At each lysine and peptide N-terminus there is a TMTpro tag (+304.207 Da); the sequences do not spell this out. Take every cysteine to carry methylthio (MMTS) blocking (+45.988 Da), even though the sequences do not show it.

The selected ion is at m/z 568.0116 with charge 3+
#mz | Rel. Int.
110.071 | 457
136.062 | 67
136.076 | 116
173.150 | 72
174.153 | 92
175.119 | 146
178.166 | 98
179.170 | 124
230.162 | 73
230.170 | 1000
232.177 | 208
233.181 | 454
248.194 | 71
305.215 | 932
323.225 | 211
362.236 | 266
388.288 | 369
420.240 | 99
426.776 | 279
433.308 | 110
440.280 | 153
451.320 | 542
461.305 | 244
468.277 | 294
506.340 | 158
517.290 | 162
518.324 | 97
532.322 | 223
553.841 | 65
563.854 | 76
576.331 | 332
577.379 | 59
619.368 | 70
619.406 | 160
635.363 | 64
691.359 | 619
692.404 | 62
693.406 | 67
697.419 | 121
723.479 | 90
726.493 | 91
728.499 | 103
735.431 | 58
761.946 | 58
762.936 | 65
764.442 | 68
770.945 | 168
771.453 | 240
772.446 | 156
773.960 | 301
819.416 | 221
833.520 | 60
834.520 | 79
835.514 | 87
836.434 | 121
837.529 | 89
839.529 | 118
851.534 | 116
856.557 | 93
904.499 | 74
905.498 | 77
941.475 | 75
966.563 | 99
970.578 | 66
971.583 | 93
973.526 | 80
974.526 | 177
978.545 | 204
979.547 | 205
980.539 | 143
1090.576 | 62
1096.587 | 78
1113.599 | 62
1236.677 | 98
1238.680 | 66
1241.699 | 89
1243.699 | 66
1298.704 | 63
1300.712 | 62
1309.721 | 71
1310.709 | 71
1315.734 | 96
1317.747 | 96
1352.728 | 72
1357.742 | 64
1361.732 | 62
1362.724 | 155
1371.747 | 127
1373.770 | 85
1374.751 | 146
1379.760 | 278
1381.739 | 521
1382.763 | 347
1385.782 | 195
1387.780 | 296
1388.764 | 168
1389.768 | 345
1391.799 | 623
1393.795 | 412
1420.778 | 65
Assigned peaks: 305.215: cleaved tag, 362.236: b1, 433.308: a2, 451.320: y1, 461.305: b2, 506.340: y3²⁺, 563.854: y4²⁺, 576.331: b3, 691.359: b4, 819.416: b5
Possible identities:
1. GVDDQKK 90%
Calculated monoisotopic mass: 1701.0243 Da
Intensity explained: 20%
Source protein: Spliceosome-associated protein CWC15 homolog (CWC15, Q9P013)
Species: Homo sapiens
Observed mass: 1701.013 Da
Stretches of unproven order: none

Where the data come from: The sample derives from Homo sapiens. Sample conditions: strain: LNCaP; material: nuclear lysate. Proteins were proteolysed with trypsin. The measurements used Orbitrap Exploris 480 as the mass spectrometer and HCD for fragmentation.